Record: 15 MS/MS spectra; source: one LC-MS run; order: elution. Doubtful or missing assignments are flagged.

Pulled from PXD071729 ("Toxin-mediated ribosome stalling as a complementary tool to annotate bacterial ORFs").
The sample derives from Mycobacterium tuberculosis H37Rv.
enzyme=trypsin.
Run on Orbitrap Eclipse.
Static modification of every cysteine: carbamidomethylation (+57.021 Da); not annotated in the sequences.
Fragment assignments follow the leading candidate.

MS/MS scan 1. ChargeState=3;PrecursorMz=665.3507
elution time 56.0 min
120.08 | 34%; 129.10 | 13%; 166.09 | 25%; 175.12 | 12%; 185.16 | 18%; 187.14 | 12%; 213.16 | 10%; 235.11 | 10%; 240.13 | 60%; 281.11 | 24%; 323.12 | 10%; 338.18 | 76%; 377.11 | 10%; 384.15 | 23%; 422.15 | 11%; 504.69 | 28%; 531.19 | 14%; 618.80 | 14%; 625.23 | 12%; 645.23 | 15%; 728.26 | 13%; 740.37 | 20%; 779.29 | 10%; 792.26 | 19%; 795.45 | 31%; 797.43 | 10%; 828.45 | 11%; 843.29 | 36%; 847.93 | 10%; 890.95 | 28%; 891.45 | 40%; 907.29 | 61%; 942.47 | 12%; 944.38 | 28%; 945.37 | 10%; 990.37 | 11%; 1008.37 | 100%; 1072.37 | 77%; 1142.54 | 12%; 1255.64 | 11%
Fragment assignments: {"y1 +R": 175.12, "y2 +Y": 338.18, "y10++": 618.80, "y12++ +KD": 740.37, "y15++ +STI": 890.95, "b2 +VL": 213.16, "a2": 185.16, "y15++ iso1": 891.45}
Possible peptides:
1) VLSTIKDVQSSRPEDYR as its M+1 isotope (prob. 0.90)
Intensity explained: 22%
Stretches of unproven order: V1-L2, S3-I5, K6-D7, V8-D15

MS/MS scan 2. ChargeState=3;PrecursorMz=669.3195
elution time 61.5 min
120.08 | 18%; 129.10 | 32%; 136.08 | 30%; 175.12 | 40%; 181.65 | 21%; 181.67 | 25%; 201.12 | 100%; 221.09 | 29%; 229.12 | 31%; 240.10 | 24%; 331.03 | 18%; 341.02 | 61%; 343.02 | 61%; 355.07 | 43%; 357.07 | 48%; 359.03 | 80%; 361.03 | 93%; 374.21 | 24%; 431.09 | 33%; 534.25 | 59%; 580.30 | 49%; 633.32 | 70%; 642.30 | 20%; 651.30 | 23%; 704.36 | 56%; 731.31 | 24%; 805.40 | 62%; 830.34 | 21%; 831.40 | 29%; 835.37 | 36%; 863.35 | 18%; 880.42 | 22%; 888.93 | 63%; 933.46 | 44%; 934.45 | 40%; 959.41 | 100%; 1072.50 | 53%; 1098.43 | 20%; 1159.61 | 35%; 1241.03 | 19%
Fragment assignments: {"y1 +R": 175.12, "y3 +AQ": 374.21, "y4 +C": 534.25, "y5 +V": 633.32, "y6 +A": 704.36, "y7 +T": 805.40, "y8 +Q": 933.46, "y14++": 831.40, "y15++ +D": 888.93, "b2 +DL": 229.12, "b8": 959.41, "b9 +I": 1072.50, "b11++ +QT": 651.30, "b11-H2O++": 642.30, "a2": 201.12}
Possible peptides:
1) DLDTNRDEIQTAVCAQR as its M+1 isotope (prob. 0.99)
Intensity explained: 46%
Stretches of unproven order: D1-L2, T4-E8, A15-Q16

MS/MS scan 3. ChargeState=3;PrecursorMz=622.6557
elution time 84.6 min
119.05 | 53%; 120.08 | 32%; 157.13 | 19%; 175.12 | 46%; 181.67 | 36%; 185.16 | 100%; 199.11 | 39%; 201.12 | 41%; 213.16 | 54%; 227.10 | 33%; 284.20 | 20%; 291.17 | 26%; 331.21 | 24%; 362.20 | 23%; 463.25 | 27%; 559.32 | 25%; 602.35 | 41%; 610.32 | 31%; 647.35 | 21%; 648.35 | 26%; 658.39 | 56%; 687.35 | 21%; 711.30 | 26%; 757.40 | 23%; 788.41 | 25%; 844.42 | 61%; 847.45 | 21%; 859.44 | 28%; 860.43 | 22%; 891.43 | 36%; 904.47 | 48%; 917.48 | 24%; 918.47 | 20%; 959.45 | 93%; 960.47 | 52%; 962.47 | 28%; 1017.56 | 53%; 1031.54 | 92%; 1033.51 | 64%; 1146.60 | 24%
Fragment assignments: {"y1 +R": 175.12, "y3 +GV": 331.21, "y5 +LD": 559.32, "y6 +V": 658.39, "b6": 711.30}
Possible peptides:
1) MGWHAQPTAQVVLDGVR as its M+1 isotope (prob. 0.90)
Intensity explained: 12%
Stretches of unproven order: M1-Q6, P7-V11, L13-D14, G15-V16

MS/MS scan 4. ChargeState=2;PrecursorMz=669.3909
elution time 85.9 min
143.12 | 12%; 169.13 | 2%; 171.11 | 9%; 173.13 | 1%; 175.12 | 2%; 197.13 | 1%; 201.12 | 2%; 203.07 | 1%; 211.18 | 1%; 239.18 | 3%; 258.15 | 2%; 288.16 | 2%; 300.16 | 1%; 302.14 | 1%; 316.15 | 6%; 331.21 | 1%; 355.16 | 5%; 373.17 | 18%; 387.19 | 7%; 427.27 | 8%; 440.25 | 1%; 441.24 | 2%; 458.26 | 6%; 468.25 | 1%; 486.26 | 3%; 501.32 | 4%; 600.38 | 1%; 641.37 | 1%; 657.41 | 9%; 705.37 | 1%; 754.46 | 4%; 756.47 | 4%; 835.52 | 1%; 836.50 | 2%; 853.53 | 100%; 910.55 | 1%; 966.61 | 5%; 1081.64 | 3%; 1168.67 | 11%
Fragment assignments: {"y1 +R": 175.12, "y4 +GRL": 501.32, "y5 +V": 600.38, "b2 +VA": 171.11, "a2": 143.12}
Possible peptides:
1) VAPPTAAEVGRLR as its M+1 isotope (prob. 0.65)

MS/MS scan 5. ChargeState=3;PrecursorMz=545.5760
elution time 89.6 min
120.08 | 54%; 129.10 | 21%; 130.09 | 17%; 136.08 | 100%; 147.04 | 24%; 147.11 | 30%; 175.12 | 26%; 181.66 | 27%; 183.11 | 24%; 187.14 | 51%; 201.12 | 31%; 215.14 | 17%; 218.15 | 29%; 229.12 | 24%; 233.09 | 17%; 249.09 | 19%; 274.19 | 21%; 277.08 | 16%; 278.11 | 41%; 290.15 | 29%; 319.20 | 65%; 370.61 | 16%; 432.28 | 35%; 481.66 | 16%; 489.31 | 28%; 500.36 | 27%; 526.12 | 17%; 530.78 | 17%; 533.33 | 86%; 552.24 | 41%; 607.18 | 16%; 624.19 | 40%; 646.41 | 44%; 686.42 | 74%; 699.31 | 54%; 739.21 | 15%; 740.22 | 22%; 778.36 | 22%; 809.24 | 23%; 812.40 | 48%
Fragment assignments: {"y1 +K": 147.11, "y2 +A": 218.15, "y3 +T": 319.20, "y4 +I": 432.28, "y5 +T": 533.33, "y6 +L": 646.41, "b2 +LD": 229.12, "b6": 624.19, "b7 +D": 739.21, "y1-H2O": 129.10, "y1-NH3": 130.09, "a2": 201.12, "imm(Y)": 136.08}
Possible peptides:
1) LDGADVDSYLTITAK plus an iron(III) ion in place of three protons (+52.911 Da), site not determined (prob. 0.90)

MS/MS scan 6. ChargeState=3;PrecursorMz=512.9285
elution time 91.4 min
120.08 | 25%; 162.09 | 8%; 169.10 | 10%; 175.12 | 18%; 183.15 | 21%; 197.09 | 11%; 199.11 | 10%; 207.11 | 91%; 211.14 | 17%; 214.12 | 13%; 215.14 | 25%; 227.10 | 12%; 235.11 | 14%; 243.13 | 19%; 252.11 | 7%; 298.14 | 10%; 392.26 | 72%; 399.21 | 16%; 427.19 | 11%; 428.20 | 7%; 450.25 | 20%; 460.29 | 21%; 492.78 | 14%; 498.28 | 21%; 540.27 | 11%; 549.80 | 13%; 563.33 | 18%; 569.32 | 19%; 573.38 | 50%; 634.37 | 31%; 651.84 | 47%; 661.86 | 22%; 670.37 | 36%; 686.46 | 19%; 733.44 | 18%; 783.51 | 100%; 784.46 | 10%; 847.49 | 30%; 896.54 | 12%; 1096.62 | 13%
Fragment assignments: {"y1 +R": 175.12, "y4 +AFG": 450.25, "y5 +L": 563.33, "y6 +A": 634.37, "y7 +V": 733.44, "y8 +N": 847.49, "y9++ +H": 492.78, "y11++ +GG": 549.80, "y13++ +GF": 651.84, "b2 +SF": 235.11, "a2": 207.11, "int. GGH": 252.11, "imm(F)": 120.08}
Possible peptides:
1) SFGFGGHNVALAFGR (prob. 0.50)
2) SFGFGGHNVAIAFGR (prob. 0.50)

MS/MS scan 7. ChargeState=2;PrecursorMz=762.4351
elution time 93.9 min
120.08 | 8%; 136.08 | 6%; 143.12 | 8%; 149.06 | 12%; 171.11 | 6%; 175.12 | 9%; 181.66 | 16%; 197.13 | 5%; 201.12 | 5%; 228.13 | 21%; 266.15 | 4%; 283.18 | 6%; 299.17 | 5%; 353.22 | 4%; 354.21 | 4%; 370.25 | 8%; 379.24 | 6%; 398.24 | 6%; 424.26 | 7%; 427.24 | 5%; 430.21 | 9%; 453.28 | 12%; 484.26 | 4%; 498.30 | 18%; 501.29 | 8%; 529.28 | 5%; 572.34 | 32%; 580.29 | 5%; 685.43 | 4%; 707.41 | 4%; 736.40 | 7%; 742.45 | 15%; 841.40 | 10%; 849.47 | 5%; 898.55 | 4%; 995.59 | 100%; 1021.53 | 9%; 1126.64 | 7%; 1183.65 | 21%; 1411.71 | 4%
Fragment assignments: {"y6": 572.34, "y7 +L": 685.43, "y8 +G": 742.45, "y11 +PGV": 995.59, "y11++": 498.30, "y12 +M": 1126.64, "y13 +G": 1183.65, "b2 +AV": 171.11, "b3 +G": 228.13, "b5 +LG": 398.24, "b6 +M": 529.28, "y2-NH3": 201.12, "a2": 143.12, "a5": 370.25, "a6": 501.29, "int. PV": 197.13, "int. PGVGL": 424.26}
Possible peptides:
1) AVGLGMPGVGLPVSAAK (prob. 0.99)
Precursor mass error: +1.0 ppm
Intensity explained: 63%
Stretches of unproven order: A1-V2, P7-V9, P12-K17

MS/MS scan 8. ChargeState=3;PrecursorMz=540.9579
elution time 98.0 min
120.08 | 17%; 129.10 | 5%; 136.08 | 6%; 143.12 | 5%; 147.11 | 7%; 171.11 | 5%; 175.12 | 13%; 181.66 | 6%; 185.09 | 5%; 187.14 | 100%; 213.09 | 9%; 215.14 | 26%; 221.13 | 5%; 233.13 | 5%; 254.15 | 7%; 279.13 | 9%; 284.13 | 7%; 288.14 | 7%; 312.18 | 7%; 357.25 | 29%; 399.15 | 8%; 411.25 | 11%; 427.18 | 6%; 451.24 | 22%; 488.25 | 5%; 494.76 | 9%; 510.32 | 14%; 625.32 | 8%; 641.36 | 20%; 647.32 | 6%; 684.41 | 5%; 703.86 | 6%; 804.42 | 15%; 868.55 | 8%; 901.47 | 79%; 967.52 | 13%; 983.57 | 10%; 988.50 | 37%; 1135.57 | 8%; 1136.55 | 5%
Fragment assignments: {"y1 +R": 175.12, "y2 +H": 312.18, "y3 +V": 411.25, "y4 +V": 510.32, "y5 +M": 641.36, "y6 +Y": 804.42, "y7 +P": 901.47, "y7++": 451.24, "y8 +S": 988.50, "y8++": 494.76, "y9 +F": 1135.57, "y11++ +GT": 647.32, "b2 +TL": 215.14, "a2": 187.14, "int. LG-CO": 143.12, "int. LG": 171.11, "int. SP": 185.09, "imm(F)": 120.08, "imm(Y)": 136.08}
Possible peptides:
1) TLLGTFSPYMVVHR (prob. 0.99)
Precursor mass error: +1.5 ppm
Intensity explained: 70%
Termini: one end was not made by the enzyme
Stretches of unproven order: T1-L2, G4-T5

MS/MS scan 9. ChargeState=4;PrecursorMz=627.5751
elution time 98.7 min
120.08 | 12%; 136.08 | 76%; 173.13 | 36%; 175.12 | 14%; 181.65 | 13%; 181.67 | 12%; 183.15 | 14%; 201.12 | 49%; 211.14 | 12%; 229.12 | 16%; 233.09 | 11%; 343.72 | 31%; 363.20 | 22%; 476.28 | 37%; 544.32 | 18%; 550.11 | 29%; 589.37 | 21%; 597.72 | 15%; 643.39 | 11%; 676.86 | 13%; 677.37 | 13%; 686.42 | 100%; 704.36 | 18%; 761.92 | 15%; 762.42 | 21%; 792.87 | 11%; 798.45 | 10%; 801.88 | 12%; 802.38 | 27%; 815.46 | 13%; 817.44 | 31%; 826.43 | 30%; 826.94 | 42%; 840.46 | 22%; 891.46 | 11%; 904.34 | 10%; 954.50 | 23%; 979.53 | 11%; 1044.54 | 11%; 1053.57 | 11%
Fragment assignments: {"y1 +R": 175.12, "y5": 544.32, "y6 +V": 643.39, "y13-H2O++": 676.86, "y13-H2O++ iso1": 677.37}
Possible peptides:
1) RHTVDLTDTPPEALADMVAIGQR as its M+1 isotope (prob. 0.35)

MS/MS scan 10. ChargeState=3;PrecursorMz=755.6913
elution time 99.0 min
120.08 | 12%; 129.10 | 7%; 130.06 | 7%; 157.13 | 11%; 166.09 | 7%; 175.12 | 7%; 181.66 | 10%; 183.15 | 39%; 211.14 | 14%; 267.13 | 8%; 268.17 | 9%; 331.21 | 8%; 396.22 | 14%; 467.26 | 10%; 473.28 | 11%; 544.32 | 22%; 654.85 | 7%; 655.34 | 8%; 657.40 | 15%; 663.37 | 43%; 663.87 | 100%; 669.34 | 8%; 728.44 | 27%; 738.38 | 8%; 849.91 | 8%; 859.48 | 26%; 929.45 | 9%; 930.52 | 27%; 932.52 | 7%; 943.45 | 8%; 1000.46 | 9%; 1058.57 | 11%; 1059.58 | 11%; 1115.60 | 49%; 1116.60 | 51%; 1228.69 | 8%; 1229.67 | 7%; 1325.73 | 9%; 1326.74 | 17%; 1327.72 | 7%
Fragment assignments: {"y1 +F": 166.09, "y2 +T": 267.13, "b17++": 849.91, "imm(F)": 120.08}
Possible peptides:
1) KLETGDQGASLAHFADGWNTF (prob. 0.60)

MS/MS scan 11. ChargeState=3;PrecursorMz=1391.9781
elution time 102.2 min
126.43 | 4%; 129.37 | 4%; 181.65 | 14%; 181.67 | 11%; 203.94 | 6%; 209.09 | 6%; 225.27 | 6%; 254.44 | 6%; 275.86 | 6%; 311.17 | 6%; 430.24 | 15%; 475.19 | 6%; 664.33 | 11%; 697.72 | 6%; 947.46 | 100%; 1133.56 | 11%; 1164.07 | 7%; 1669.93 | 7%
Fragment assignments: {"y4": 430.24, "y6 +SF": 664.33, "y9 +PGE": 947.46, "y11 +SV": 1133.56, "int. NPV": 311.17}
Possible peptides:
1) GVVINPVLETSEIPETM[Oxidation]PDPDTDDEGCLSVPGESFPTGR as its M+1 isotope (prob. 0.55)

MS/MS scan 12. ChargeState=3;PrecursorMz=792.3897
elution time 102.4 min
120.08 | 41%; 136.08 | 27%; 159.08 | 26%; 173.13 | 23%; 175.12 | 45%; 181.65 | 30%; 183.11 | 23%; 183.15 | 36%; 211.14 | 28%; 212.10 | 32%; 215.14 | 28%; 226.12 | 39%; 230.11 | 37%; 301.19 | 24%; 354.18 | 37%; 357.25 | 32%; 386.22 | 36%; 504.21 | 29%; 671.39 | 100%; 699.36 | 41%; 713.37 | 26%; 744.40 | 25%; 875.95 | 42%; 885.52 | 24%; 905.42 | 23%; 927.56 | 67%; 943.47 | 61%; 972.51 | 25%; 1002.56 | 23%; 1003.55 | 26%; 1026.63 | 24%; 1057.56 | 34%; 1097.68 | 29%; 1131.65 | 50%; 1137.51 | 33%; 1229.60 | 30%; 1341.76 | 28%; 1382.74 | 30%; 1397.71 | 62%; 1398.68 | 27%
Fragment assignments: {"y1 +R": 175.12, "y3++ +FE": 226.12, "y12": 1382.74, "y17++": 943.47, "b2 +TG": 159.08, "b3 +A": 230.11, "b3-H2O": 212.10, "int. PGSFD": 504.21, "imm(F)": 120.08}
Possible peptides:
1) TGAVCPGSFDPVTLGHVDIFER as its M+1 isotope (prob. 0.90)
Intensity explained: 24%
Stretches of unproven order: T1-G2, V4-C5, P6-D10, P11-I19, F20-E21

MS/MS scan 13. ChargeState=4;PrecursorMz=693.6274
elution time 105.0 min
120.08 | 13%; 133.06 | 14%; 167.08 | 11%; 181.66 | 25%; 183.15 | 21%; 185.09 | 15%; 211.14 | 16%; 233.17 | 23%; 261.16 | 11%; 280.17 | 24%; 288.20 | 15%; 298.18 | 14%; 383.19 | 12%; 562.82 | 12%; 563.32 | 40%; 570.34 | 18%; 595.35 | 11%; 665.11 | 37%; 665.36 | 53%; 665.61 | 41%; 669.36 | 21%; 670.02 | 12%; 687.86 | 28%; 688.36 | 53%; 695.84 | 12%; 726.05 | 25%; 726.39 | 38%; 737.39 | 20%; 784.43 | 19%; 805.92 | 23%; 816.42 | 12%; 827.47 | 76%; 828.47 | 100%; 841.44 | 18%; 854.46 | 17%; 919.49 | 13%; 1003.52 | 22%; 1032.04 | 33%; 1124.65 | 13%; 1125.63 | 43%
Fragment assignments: {"y13++": 687.86, "y14++ +V": 737.39, "y15++ +H": 805.92, "y16++ +A": 841.44, "y18++ +GV": 919.49, "y20++ +PA": 1003.52, "y20+++": 669.36, "y21++ +G": 1032.04, "y21+++": 688.36, "y22+++ +L": 726.05, "y25+++ +GDV": 816.42, "y27++++ +PL": 665.11, "b2 +IP": 211.14, "b6": 595.35, "a2": 183.15, "int. PLGD": 383.19, "y27++++ iso1": 665.36, "y27++++ iso2": 665.61, "y22+++ iso1": 726.39}
Possible peptides:
1) IPLGDVLGPAGVAHVTAEVTAIDADGRR as its M+1 isotope (prob. 0.90)
Intensity explained: 49%
Stretches of unproven order: G4-V6, P9-A10, G11-V12, T16-R28

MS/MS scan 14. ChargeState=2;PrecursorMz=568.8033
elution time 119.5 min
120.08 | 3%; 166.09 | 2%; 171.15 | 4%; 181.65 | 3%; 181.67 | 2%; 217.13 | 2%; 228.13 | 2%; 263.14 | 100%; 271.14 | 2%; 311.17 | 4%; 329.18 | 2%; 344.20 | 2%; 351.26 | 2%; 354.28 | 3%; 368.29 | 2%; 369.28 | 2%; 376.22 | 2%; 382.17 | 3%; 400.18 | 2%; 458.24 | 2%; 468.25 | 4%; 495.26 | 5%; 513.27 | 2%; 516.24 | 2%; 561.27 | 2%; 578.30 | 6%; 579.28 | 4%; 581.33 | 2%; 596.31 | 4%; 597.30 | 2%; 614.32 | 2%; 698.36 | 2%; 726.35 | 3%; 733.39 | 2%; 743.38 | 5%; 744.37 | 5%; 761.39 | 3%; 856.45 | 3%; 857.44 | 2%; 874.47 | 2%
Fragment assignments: {"y1 +F": 166.09, "y2 +P": 263.14, "y3 +L": 376.22, "b4": 400.18, "b5 +L": 513.27, "b6 +T": 614.32, "b7 +F": 761.39, "b8 +L": 874.47, "b4-H2O": 382.17, "b5-H2O": 495.26, "b6-H2O": 596.31, "b7-H2O": 743.38, "b7-NH3": 744.37, "b8-H2O": 856.45, "b8-NH3": 857.44, "a7": 733.39, "int. NL": 228.13, "int. GVN": 271.14, "int. NLT-H2O": 311.17, "int. NLT": 329.18, "imm(F)": 120.08}
Possible peptides:
1) EGVNLTFLPF (prob. 0.99)
Precursor mass error: +0.6 ppm
Intensity explained: 76%
Termini: one end was not made by the enzyme
Stretches of unproven order: E1-N4

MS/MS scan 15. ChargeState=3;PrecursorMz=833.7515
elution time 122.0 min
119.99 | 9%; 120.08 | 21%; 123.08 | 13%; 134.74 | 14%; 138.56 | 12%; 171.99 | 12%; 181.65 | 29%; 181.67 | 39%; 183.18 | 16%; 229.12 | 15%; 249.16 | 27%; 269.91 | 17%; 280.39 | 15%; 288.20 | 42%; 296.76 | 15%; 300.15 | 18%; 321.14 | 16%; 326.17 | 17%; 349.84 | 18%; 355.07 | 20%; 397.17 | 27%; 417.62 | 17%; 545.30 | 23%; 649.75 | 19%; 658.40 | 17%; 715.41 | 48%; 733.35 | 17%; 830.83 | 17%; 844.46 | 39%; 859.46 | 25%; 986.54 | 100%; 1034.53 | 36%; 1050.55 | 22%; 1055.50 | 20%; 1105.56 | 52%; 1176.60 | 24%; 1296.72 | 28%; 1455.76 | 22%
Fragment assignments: {"y2 +LR": 288.20, "y5 +AAD": 545.30, "y6 +L": 658.40, "y7 +G": 715.41, "y8 +E": 844.46, "y10 +AW[Trp->Kynurenin]": 1105.56, "y11 +A": 1176.60, "y14++ +M[Oxidation]AA": 733.35, "b11": 1034.53, "a2": 249.16, "int. EGL": 300.15, "imm(F)": 120.08}
Possible peptides:
1) IYAGAGSGPLFM[Oxidation]AAAAW[Trp->Kynurenin]EGLAADLR (prob. 0.40)